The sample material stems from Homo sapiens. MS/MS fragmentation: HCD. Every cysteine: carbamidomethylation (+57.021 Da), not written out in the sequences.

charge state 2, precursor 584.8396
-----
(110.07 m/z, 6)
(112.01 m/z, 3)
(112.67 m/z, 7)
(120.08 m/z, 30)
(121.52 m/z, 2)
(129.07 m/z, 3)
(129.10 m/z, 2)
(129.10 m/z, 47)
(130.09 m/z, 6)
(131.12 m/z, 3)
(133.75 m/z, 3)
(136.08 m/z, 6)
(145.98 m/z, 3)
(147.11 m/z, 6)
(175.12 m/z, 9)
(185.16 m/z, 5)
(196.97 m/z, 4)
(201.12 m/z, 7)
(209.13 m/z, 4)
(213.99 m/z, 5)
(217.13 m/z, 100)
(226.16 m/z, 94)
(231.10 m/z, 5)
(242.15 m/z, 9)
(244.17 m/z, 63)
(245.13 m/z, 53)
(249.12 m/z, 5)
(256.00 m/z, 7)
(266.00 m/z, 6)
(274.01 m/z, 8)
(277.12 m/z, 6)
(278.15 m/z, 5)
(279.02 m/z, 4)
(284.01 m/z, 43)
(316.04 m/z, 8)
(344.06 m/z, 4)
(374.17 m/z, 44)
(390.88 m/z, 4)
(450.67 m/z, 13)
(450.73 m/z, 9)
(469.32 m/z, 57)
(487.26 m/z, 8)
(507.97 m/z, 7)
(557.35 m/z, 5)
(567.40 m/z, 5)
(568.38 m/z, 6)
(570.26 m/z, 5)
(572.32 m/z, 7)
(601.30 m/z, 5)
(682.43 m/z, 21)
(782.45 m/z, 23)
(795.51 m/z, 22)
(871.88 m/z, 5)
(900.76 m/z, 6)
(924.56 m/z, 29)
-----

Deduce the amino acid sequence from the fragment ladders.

Precursor m/z 584.8396, charge 2+, neutral mass 1167.665 Da.

Reading the y ions from the C-terminus, with water plus a proton (19.018) as the start:
y1 147.11: +128.09 = K
y2 244.17: +97.06 = P
y4 469.32: +225.15 = a gap consistent with K + P
y5 568.38: +99.06 = V
y6 682.43: +114.05 = N
y7 795.51: +113.08 = L/I
y8 924.56: +129.05 = E
Mass difference, last y ion to MH+: 244.11 = a gap consistent with F + P, or L/I + M

b-ion series, N-terminus onward, starting at 1.007 (a proton):
b2 245.13: +244.12 = a gap consistent with F + P, or L/I + M
b3 374.17: +129.04 = E
b4 487.26: +113.09 = L/I
b5 601.30: +114.04 = N

So far the sequence reads <gap 244.12>ELNV<gap 225.15>PK, with masses in place of the unread parts. I and L are not distinguished.

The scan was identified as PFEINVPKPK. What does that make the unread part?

PF weighs 244.121, for the gap of 244.12.
PK weighs 225.148, for the gap of 225.15.
The peptide's calculated mass is 1167.665 Da.

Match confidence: confident, 99%
Peak identities:
m/z 147.11: y_1
m/z 244.17: y_2
m/z 469.32: y_4
m/z 568.38: y_5
m/z 682.43: y_6
m/z 795.51: y_7
m/z 924.56: y_8
m/z 245.13: b_2
m/z 374.17: b_3
m/z 487.26: b_4
m/z 601.30: b_5
m/z 129.10: y_1-H2O
m/z 130.09: y_1-NH3
m/z 226.16: y_2-H2O
m/z 217.13: a_2
m/z 249.12: int. FE-CO
m/z 277.12: int. FE
m/z 120.08: imm(F)